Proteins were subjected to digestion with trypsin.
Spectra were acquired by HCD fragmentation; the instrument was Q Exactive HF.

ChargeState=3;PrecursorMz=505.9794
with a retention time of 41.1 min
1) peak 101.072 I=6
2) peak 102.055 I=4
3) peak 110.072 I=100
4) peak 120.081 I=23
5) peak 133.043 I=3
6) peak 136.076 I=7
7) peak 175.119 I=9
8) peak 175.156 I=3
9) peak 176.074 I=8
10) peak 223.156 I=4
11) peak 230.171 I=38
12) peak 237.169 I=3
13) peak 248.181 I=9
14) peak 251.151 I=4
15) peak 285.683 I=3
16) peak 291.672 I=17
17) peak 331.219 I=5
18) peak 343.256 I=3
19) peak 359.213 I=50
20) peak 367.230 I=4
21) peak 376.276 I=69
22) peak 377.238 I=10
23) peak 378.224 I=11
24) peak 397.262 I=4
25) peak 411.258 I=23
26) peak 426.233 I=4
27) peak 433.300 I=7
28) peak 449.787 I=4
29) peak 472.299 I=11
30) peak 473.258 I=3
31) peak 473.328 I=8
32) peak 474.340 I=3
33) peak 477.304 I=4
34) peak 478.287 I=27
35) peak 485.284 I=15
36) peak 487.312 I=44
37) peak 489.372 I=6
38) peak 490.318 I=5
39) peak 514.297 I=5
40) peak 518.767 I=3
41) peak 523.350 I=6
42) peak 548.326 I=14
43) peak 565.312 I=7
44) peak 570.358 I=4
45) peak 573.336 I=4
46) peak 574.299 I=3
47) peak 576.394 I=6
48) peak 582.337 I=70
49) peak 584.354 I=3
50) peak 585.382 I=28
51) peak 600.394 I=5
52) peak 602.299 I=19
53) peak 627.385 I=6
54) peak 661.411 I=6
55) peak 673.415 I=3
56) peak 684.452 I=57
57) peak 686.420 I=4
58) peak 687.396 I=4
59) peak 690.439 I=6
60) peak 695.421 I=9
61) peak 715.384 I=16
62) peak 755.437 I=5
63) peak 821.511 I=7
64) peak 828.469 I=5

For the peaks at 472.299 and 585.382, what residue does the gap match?
Here the gap is 113.083, a match for leucine or isoleucine (L/I) with its residue mass of 113.084.

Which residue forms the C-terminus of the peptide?
That is arginine (R).

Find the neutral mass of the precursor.
The m/z less the proton mass (1.00728), all multiplied by 3, is 1514.916 Da.

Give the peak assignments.
Imm-E 102.055
Imm-H 110.072
y1 175.119
int(HL-CO) 223.156
intact tag 230.171
int(HL) 251.151
y5^2+ 291.672
a1 331.219
b1 359.213
b5^2+ 411.258
b2 472.299
y4 485.284
y5-NH3 565.312
y5 582.337
b3 585.382
b4 684.452
y6 695.421
b5 821.511

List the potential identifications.
(+229.16)-ELLVHLPPVNR
Reliability: 99%

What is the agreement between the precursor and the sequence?
We calculate m/z 505.9785, so the error is +1.8 ppm.